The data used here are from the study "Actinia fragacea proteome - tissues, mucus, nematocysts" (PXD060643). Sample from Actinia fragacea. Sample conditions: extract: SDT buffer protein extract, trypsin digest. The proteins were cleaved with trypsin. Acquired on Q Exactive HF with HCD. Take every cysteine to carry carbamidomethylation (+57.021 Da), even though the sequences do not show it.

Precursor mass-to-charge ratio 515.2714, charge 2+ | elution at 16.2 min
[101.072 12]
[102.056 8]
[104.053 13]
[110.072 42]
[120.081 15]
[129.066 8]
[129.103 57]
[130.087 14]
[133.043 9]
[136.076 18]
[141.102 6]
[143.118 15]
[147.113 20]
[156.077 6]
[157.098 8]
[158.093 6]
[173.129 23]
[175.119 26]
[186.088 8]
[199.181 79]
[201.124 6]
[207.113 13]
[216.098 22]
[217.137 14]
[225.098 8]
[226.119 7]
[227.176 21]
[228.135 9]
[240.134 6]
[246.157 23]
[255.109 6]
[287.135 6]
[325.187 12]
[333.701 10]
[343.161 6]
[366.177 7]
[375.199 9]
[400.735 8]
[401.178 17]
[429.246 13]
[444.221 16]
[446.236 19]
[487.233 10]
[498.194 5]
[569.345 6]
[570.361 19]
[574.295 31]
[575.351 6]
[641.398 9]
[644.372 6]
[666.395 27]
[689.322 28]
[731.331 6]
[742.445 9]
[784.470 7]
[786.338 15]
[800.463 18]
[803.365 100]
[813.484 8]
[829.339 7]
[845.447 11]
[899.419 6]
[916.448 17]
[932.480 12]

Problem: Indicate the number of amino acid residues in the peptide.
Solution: Length: 9 residues.

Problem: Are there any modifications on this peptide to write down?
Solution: The answer is no.

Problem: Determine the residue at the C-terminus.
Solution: R (arginine).

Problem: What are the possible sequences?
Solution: LLNDQAEAR [confident, 99%]

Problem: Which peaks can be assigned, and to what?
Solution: 803.365 y7, 199.181 a2, 574.295 y5, 689.322 y6, 175.119 y1, 246.157 y2, 227.176 b2, 446.236 y4, 916.448 y8, 786.338 y7-NH3, 101.072 immonium Q, 375.199 y3, 102.056 immonium E, 343.161 internal-LND, 158.093 y1-NH3, 899.419 y8-NH3

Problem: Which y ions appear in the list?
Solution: y1, y2, y3, y4, y5, y6, y7 and y8.

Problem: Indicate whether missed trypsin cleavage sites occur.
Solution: Zero missed sites.

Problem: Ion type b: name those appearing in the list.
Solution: b2.